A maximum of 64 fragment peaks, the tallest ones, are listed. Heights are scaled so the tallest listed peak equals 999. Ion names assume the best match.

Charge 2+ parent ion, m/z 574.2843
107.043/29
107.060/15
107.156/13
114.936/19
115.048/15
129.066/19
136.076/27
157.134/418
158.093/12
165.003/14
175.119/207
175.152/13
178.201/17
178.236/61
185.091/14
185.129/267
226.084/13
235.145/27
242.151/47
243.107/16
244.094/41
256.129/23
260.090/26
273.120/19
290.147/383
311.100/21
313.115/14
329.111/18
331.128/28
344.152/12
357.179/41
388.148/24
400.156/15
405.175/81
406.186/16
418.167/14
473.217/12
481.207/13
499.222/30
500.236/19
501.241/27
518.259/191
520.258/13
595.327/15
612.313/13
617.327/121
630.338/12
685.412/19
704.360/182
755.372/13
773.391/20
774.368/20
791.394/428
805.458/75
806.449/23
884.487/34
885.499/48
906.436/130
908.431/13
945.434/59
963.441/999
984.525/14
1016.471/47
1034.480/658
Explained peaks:
175.12: y1 +R
290.15: y2 +D
405.18: y3 +D
518.26: y4 +L
617.33: y5 +V
704.36: y6 +S
791.39: y7 +S
963.44: y9 +GD
1034.48: y10 +A
185.13: b2 +IA
242.15: b3 +G
357.18: b4 +D
158.09: y1-NH3
273.12: y2-NH3
388.15: y3-NH3
774.37: y7-NH3
945.43: y9-H2O
473.22: y9-H2O^2
1016.47: y10-H2O
157.13: a2
129.07: int(AG)
244.09: int(AGD)
260.09: int(GDS)
331.13: int(AGDS)
Ranking:
- IAGDSSVLDDR | 99%
Modified residues: none | Molecular formula: C46H78N14O20 | Precursor error: +2.1 ppm | Cleavages seen: 10 of 10 | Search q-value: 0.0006 | Observed mass: 1146.554 Da | Termini: one end was not made by the enzyme

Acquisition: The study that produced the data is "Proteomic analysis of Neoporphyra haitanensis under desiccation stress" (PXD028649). In terms of species, the sample is from Pyropia haitanensis. The digestion used trypsin. Measured on Orbitrap Fusion Lumos (HCD).